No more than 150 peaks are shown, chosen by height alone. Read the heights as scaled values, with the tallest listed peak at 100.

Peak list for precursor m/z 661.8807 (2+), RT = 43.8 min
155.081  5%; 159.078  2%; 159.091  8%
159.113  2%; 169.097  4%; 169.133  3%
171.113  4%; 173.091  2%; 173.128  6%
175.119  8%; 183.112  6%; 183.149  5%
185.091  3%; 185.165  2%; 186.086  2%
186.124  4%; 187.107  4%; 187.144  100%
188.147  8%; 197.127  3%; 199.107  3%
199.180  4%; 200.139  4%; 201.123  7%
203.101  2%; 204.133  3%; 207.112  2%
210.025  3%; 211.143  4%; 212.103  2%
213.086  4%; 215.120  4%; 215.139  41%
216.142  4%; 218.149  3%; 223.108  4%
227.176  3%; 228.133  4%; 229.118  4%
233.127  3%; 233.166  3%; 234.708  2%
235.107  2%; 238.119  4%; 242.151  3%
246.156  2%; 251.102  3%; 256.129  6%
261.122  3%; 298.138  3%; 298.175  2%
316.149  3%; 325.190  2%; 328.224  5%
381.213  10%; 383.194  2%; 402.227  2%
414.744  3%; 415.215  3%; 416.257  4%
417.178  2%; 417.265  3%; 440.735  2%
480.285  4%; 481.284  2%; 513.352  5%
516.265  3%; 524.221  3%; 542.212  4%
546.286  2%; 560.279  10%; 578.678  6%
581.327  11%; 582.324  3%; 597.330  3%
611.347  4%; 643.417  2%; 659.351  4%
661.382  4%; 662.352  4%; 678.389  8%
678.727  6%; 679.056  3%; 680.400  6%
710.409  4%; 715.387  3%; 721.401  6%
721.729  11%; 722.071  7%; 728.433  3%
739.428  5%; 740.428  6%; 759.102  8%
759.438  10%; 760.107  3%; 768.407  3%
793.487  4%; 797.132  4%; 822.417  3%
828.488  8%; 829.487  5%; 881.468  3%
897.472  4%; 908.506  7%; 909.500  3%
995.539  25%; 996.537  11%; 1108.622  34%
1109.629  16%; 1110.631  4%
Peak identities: 218.15 [y2+ +AK], 381.21 [y3+ +Y], 480.29 [y4+ +V], 581.33 [y5+ +T], 680.40 [y6+ +V], 793.49 [y7+ +L], 908.51 [y8+ +D], 995.54 [y9+ +S], 1108.62 [y10+ +L], 611.35 [y11++ +I], 215.14 [b2+ +TI], 328.22 [b3+ +L], 200.14 [y2-H2O+], 201.12 [y2-NH3+], 197.13 [b2-H2O+], 187.14 [a2+], 199.18 [internal-IL-CO], 207.11 [internal-YA-CO], 227.18 [internal-IL], 229.12 [internal-DL], 235.11 [internal-YA], 298.14 [internal-LSD-H2O], 316.15 [internal-LSD], 415.22 [internal-SDLV], 188.15 [a2+ M+1], 216.14 [b2+ M+1], 481.28 [y4+ M+1], 996.54 [y9+ M+1], 1109.63 [y10+ M+1], 1110.63 [y10+ M+2]
Candidate: TILSDLVTVYAK
Match confidence: almost certain, 99%
PTMs: none
Mass error: -1.9 ppm
Matched intensity: 51%
Bond coverage: 10 of 11

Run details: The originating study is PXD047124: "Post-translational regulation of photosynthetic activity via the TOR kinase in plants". Sample species: Nicotiana benthamiana. The sample: material: leaf; treatment: biotin labelling; time: 2 h; extract: streptavidin enrichment of biotinylated proteins. Digestion of the proteins employed trypsin. The fragmentation method was HCD, and the measurements were made on Q Exactive.